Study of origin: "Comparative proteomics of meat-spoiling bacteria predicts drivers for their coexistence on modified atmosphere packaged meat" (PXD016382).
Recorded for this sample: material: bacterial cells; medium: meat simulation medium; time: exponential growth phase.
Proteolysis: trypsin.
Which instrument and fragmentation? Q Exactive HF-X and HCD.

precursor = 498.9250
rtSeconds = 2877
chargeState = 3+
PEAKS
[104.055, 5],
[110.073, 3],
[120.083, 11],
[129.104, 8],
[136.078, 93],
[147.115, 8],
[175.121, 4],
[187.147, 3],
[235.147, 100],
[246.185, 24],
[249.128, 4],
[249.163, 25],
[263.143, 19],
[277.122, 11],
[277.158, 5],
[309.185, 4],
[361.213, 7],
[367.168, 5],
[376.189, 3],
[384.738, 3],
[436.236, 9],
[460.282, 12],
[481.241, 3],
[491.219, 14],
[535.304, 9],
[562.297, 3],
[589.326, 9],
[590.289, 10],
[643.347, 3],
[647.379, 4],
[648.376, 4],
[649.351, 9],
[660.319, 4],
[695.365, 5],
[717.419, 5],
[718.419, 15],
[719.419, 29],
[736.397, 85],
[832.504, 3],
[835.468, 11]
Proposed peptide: unassigned
Neutral mass: 1493.753 Da